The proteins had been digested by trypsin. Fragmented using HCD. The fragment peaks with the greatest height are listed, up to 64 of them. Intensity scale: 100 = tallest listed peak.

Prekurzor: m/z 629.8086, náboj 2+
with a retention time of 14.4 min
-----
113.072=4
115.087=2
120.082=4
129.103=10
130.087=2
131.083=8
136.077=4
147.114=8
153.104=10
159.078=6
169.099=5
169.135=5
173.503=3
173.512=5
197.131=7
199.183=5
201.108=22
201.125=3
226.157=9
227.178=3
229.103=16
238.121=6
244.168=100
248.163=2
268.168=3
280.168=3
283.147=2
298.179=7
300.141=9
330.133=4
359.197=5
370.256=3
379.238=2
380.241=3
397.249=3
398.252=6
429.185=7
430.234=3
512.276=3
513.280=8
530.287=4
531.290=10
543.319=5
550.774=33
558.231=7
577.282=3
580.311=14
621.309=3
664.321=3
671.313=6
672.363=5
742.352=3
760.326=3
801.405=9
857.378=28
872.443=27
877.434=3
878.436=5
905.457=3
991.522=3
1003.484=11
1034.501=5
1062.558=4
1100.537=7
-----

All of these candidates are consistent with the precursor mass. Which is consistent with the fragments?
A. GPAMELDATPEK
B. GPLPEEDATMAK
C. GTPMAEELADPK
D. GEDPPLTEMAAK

Candidate C. Matches (b and y ions) = 1 for A, 2 for B, 12 for C and 1 for D.

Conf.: near certain, 99%
What each peak is: y1-H2O 129.103 | y1-NH3 130.087 | a2 131.083 | y1 147.114 | b2 159.078 | internal PM-CO 201.108 | y2-H2O 226.157 | internal PM 229.103 | b3-H2O 238.121 | y2 244.168 | internal PMA 300.141 | internal AEE 330.133 | y3 359.197 | internal PMAE 429.185 | y4 430.234 | y5 543.319 | y10++ 550.774 | internal PMAEE 558.231 | internal PMAEEL 671.313 | y6 672.363 | y7 801.405 | y8 872.443 | y9 1003.484 | y10 1100.537